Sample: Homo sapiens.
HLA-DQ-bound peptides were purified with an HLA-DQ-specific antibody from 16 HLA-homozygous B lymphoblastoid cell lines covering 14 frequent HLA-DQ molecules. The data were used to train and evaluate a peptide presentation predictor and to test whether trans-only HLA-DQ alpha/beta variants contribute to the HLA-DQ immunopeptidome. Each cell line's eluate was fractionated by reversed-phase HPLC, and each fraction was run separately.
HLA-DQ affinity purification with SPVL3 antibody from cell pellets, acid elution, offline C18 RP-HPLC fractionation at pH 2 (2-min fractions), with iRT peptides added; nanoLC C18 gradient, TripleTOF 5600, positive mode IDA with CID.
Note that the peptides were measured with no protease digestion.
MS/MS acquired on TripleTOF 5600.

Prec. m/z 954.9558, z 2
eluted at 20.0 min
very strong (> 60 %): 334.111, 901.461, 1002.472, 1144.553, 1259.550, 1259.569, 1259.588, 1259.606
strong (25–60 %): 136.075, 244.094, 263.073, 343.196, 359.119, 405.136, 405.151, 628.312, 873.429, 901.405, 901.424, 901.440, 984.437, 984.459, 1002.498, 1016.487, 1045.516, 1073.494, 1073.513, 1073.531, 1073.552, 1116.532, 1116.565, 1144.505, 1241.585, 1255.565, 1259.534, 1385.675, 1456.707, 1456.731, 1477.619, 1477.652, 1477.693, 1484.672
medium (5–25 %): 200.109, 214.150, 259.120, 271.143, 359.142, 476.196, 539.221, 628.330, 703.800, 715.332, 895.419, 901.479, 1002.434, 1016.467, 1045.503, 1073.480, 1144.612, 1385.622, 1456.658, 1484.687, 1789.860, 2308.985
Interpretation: NEDLRSWTAADM(ox)AAQIT (very high, 99%)
Calculated monoisotopic mass: 1907.8683 Da | Precursor neutral mass: 1907.897 Da | Stretches of unproven order: N1-E2, L4-R5, A14-I16
Fragment matches:
b2+: 244.094
b3+: 359.119
b5+: 628.312
b6+: 715.332
b7+: 901.424
b8+: 1002.472
b9+: 1073.494
b10+: 1144.553
b11+: 1259.569
b12++: 703.800
b13+: 1477.652
b16+: 1789.860
b16++: 895.419
y3-H2O+: 343.196
b8-H2O+: 984.459
b11-H2O+: 1241.585
b14-CH4SO+: 1484.687
a7+: 873.429
a9+: 1045.516
a10+: 1116.565
internal-AAQ: 271.143
internal-ADM(ox): 334.111
internal-AADM(ox): 405.151